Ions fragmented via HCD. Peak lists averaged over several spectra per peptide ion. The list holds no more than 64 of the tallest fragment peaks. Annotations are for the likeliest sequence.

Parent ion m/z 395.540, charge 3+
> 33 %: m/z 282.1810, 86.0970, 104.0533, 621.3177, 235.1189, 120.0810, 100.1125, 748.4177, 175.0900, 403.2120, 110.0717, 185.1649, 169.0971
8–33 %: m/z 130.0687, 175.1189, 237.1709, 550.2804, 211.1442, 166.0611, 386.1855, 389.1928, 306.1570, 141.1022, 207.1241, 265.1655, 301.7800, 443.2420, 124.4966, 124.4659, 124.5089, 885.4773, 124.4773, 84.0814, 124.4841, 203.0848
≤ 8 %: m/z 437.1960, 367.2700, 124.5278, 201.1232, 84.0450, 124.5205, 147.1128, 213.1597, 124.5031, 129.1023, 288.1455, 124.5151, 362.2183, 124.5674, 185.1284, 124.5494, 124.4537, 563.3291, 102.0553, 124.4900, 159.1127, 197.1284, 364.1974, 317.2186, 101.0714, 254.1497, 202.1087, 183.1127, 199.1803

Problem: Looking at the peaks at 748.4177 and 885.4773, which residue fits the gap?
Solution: Gap 137.0596: histidine (H), residue mass 137.0589.

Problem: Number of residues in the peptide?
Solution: The peptide is 10 residues long.

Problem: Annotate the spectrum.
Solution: 175.1189 [y1 +R]; 306.1570 [y2 +M]; 403.2120 [y3 +P]; 202.1087 [y3^2]; 550.2804 [y4 +F]; 621.3177 [y5 +A]; 748.4177 [y6 +I[+14.0157]]; 885.4773 [y7 +H]; 443.2420 [y7^2]; 203.0848 [b2 +MA]; 437.1960 [b4 +PH]; 288.1455 [y2-H2O]; 386.1855 [y3-NH3]; 175.0900 [a2]; 141.1022 [internal AP-CO]; 169.0971 [internal AP]; 207.1241 [internal PH-CO]; 235.1189 [internal PH]; 237.1709 [internal HI[+14.0157]-CO]; 265.1655 [internal HI[+14.0157]]; 362.2183 [internal PHI[+14.0157]]; 86.0970 [immonium L/I]; 104.0533 [immonium M]; 110.0717 [immonium H]; 120.0810 [immonium F]

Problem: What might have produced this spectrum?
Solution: MAPHI[+14.0157]AFPMR - near certain, 99%

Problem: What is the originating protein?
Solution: Aerobic glycerol-3-phosphate dehydrogenase (glpD, P13035), residues 77 to 86.

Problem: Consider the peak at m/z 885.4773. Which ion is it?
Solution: Peak at m/z 885.4773, assigned y7: the last 7 residues (HIAFPMR), charge 1+.

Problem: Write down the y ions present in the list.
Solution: y1, y2, y3, y4, y5, y6 and y7.

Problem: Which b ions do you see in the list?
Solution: b2 and b4.